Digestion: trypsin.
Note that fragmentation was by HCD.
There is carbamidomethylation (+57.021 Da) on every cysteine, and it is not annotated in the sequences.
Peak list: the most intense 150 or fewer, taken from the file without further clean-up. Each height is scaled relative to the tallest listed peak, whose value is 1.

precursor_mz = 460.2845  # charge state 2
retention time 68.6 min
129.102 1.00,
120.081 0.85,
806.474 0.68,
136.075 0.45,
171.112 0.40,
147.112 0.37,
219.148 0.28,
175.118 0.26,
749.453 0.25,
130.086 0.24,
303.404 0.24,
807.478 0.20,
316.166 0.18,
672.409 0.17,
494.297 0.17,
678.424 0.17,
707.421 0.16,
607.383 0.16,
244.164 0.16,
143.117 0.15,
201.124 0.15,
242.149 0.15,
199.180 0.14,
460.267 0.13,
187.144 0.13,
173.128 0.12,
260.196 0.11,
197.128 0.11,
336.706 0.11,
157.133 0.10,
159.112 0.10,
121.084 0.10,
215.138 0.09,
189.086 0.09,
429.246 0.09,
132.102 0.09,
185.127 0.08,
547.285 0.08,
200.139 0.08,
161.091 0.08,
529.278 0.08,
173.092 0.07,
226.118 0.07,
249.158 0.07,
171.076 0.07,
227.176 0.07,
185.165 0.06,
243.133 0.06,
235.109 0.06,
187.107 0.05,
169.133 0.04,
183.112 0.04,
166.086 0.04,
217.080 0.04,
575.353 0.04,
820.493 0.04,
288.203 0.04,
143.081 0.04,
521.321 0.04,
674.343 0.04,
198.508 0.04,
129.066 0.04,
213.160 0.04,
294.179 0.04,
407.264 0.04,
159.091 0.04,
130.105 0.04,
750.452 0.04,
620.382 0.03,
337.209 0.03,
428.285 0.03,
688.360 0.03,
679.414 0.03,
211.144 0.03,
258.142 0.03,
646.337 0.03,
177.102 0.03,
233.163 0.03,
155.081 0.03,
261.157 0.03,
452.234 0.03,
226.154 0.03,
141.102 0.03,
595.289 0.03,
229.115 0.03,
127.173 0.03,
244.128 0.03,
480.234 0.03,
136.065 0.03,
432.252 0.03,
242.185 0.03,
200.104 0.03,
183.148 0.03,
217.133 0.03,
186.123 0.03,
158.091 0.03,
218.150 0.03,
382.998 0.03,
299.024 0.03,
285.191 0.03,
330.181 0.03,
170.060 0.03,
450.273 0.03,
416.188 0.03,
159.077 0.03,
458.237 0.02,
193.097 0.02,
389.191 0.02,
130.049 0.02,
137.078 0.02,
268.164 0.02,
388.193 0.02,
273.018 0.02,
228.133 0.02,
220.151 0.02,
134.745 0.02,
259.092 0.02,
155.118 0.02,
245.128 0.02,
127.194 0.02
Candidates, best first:
1) LGAALSFLK (confidence 99%)
PTMs: none; Precursor error: +0.6 ppm; Share of listed intensity explained: 44%; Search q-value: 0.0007; Precursor neutral mass: 918.554 Da
Peaks accounted for: 147.112: y1, 260.196: y2, 407.264: y3, 494.297: y4, 607.383: y5, 749.453: y7, 806.474: y8, 171.112: b2, 242.149: b3, 129.102: y1-18, 130.086: y1-17, 242.185: y2-18, 143.117: a2, 200.104: GAA internal, 120.081: imm F, 121.084: imm F+i, 130.105: y1-18+i, 750.452: y7+i, 807.478: y8+i